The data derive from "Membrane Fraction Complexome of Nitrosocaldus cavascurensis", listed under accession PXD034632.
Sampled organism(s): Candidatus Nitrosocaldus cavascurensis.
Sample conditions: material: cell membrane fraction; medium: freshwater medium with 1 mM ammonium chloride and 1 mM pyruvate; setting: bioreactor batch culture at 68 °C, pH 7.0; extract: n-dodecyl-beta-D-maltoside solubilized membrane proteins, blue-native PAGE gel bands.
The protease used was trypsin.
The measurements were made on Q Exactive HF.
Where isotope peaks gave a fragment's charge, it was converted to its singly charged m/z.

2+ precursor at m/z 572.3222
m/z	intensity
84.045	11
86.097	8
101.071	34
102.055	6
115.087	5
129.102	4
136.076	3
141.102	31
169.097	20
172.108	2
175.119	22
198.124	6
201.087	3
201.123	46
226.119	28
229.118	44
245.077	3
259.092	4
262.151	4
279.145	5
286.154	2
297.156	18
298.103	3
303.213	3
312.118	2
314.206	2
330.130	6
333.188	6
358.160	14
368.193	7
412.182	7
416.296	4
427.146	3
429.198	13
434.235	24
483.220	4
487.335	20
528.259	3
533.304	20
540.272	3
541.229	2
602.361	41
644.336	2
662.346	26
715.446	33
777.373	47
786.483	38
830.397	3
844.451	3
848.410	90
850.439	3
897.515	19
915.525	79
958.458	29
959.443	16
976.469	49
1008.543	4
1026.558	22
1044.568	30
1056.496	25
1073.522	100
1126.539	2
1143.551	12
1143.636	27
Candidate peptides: {"VEEAIDALKR": 0.99}
Mods: none
Elemental formula: C49H86N14O17
Calculated monoisotopic mass: 1142.6295 Da
Mass error: +0.3 ppm
Matched intensity: 42%
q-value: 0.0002
Observed mass: 1142.630 Da
Matched peaks: 175.119 = y1 | 303.213 = y2 | 416.296 = y3 | 487.335 = y4 | 602.361 = y5 | 715.446 = y6 | 786.483 = y7 | 915.525 = y8 | 1044.568 = y9 | 229.118 = b2 | 358.160 = b3 | 429.198 = b4 | 897.515 = y8-H2O | 1026.558 = y9-H2O | 201.123 = a2 | 1143.636 = parent | 312.118 = EEA-H2O internal | 330.130 = EEA internal | 84.045 = immonium E-H2O | 86.097 = immonium L/I | 102.055 = immonium E